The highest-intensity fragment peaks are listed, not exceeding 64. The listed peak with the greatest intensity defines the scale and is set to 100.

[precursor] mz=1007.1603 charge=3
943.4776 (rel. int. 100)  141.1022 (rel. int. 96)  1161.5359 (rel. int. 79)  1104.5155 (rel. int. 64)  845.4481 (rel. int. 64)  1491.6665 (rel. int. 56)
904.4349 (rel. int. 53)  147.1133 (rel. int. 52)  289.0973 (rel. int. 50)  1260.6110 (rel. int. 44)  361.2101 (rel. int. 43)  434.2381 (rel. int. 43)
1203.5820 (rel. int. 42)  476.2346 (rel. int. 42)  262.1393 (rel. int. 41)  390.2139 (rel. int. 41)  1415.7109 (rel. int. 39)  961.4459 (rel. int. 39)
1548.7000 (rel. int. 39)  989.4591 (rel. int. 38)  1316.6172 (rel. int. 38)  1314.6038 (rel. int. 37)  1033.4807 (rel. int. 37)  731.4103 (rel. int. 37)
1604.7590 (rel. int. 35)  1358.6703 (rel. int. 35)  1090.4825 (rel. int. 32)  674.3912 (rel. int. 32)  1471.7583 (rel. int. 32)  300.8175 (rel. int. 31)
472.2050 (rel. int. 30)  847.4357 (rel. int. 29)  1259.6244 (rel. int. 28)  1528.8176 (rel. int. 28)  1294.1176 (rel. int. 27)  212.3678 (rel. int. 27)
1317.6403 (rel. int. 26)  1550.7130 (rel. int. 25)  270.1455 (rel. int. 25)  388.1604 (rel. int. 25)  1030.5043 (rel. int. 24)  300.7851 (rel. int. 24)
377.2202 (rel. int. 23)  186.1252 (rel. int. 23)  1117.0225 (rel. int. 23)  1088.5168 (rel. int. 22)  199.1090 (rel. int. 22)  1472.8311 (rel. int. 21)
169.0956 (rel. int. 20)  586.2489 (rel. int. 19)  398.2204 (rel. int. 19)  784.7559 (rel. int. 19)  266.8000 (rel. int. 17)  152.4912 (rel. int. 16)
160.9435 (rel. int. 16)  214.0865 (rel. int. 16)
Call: [Carbamidomethyl]-KTFPTVNPSTGEVIC[Carbamidomethyl]QVAEGNKEDVDK [45%]; alternatively K[Carbamidomethyl]TFPTVNPSTGEVIC[Carbamidomethyl]QVAEGNKEDVDK [30%]
Positional isomers that this scan does not fully resolve.
Measured neutral mass: 3018.459 Da
Annotation for the leading candidate:
- y1, 147.1133
- b1, 186.1252
- y2, 262.1393
- b2-NH3, 270.1455
- y3, 361.2101
- b3, 434.2381
- internal PSTGE, 472.2050
- y4, 476.2346
- b6, 731.4103
- b7, 845.4481
- y8, 904.4349
- y9, 1033.4807
- y10, 1104.5155
- y11, 1203.5820
- y12-NH3, 1314.6038
- b13, 1415.7109
- y13, 1491.6665
- b14, 1528.8176
- y14, 1604.7590

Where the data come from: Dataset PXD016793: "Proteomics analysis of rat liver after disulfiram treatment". Sample origin: Rattus norvegicus. Sample details: strain: Sprague-Dawley; material: liver; treatment: disulfiram; dose: 100 mg/kg body weight; medium: standard diet; time: 12 weeks. The peptides result from digestion with trypsin. Instrument: Q Exactive (fragmentation by HCD).